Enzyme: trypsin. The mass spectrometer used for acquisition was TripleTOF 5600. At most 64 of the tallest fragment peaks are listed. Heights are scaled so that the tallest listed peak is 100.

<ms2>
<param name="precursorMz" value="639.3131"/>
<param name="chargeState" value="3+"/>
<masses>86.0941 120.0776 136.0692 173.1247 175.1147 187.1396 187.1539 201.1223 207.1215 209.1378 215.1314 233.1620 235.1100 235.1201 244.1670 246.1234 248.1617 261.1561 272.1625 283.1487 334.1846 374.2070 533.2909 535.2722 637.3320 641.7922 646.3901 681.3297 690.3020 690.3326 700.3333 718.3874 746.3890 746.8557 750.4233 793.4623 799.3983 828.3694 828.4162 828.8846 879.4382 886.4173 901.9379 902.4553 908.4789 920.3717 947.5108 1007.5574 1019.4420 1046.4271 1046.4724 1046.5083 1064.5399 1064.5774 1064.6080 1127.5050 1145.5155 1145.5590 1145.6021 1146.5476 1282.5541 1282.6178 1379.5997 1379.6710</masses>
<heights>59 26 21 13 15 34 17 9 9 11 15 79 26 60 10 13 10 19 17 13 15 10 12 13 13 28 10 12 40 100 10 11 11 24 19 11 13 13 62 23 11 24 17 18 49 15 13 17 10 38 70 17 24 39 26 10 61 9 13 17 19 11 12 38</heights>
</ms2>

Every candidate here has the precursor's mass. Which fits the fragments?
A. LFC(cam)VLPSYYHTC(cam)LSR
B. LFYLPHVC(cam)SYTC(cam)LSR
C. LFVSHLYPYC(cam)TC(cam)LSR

LFYLPHVC(cam)SYTC(cam)LSR, listed as B.

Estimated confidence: almost certain, 99%
Peak annotations: 86.0941 is L/I immonium | 233.1620 is a2 | 261.1561 is b2 | 334.1846 is int(PHV) | 374.2070 is int(YLP) | 535.2722 is y4 | 641.7922 is y10^2 | 690.3020 is y11^2 | 746.8557 is y12^2 | 886.4173 is y7 | 901.9379 is y14^2 | 1046.4271 is y8 | 1127.5050 is y9-H2O | 1145.5155 is y9 | 1282.5541 is y10 | 1379.5997 is y11